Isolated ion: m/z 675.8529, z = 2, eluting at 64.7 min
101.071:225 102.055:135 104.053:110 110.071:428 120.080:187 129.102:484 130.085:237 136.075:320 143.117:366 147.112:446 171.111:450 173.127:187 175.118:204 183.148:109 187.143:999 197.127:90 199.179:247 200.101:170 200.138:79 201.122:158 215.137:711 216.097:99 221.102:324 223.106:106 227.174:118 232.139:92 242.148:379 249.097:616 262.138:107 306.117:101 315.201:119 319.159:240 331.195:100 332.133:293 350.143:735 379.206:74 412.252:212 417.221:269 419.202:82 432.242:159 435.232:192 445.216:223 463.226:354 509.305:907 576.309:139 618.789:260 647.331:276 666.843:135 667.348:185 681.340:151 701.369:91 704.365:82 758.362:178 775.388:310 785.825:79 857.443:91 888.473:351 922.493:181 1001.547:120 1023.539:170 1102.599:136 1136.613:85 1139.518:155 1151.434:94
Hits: {"[Gln->pyro-Glu]-QHTLLQSQLGDK": "almost certain"}
Modified residues: cyclisation to pyroglutamate on the N-terminus | Formula: C58H95N17O20 | Matched intensity: 45% | Cleavages seen: 9 of 11 | Taxon: Sparus aurata | Observed mass: 1349.691 Da
Labelled peaks:
101.071 225 Q immonium
102.055 135 unassigned
104.053 110 unassigned
110.071 428 H immonium
120.080 187 unassigned
129.102 484 y1-18
130.085 237 y1-17
136.075 320 unassigned
143.117 366 unassigned
147.112 446 y1
171.111 450 unassigned
173.127 187 unassigned
175.118 204 unassigned
183.148 109 unassigned
187.143 999 unassigned
197.127 90 unassigned
199.179 247 unassigned
200.101 170 unassigned
200.138 79 unassigned
201.122 158 unassigned
215.137 711 unassigned
216.097 99 unassigned
221.102 324 a2
223.106 106 unassigned
227.174 118 unassigned
232.139 92 unassigned
242.148 379 unassigned
249.097 616 b2
262.138 107 y2
306.117 101 unassigned
315.201 119 unassigned
319.159 240 y3
331.195 100 unassigned
332.133 293 b3-18
350.143 735 b3
379.206 74 unassigned
412.252 212 unassigned
417.221 269 unassigned
419.202 82 unassigned
432.242 159 y4
435.232 192 a4
445.216 223 b4-18
463.226 354 b4
509.305 907 unassigned
576.309 139 b5
618.789 260 unassigned
647.331 276 y6
666.843 135 parent-18^2
667.348 185 parent-18^2 iso1
681.340 151 unassigned
701.369 91 unassigned
704.365 82 b6
758.362 178 y7-17
775.388 310 y7
785.825 79 unassigned
857.443 91 unassigned
888.473 351 y8
922.493 181 unassigned
1001.547 120 y9
1023.539 170 unassigned
1102.599 136 y10
1136.613 85 unassigned
1139.518 155 unassigned
1151.434 94 unassigned
Likely also present: TLLTGENIPPPAK (2+), giving 215.137: b2; 315.201: y3; 412.252: y4; 509.305: y5; 922.493: y9; 1023.539: y10

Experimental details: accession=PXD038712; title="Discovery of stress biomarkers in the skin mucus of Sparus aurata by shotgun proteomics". This sample is of Sparus aurata origin. Recorded for this sample: material: skin mucus; treatment: hypoxia. The proteins underwent trypsin digestion. Tandem mass spectra were obtained on Q Exactive.